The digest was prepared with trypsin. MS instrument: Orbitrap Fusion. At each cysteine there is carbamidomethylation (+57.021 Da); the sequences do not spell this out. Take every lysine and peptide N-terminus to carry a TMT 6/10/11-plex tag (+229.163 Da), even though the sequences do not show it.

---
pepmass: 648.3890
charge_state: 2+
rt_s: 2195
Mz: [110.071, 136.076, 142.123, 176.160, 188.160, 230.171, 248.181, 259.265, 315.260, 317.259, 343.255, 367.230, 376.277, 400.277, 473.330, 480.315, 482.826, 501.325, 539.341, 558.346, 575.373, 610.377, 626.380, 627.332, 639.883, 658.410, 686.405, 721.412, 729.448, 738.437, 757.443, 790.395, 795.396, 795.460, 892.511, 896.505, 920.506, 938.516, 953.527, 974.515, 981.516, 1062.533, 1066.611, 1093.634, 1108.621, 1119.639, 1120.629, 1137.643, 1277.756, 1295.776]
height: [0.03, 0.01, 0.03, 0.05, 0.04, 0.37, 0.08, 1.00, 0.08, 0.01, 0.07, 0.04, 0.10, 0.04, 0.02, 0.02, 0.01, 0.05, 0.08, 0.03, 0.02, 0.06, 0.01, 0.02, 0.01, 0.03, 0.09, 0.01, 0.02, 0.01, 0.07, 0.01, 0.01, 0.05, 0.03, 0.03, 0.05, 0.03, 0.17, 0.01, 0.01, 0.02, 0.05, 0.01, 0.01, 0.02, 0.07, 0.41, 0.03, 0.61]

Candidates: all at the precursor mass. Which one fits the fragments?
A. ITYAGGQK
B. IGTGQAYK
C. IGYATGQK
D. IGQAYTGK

The answer is B, IGTGQAYK. Matches among the b and y ions: 4 for A, 14 for B, 7 for C and 6 for D.

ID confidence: secure, 99%
Fragment assignments: 136.076 -> imm Y, 230.171 -> cleaved tag, 315.260 -> a1, 343.255 -> b1, 376.277 -> y1, 400.277 -> b2, 473.330 -> a3, 501.325 -> b3, 539.341 -> y2, 558.346 -> b4, 610.377 -> y3, 639.883 -> precursor-NH3++, 658.410 -> a5, 686.405 -> b5, 721.412 -> y4-NH3, 729.448 -> a6, 738.437 -> y4, 757.443 -> b6, 795.460 -> y5, 892.511 -> a7, 896.505 -> y6, 920.506 -> b7, 953.527 -> y7, 1295.776 -> precursor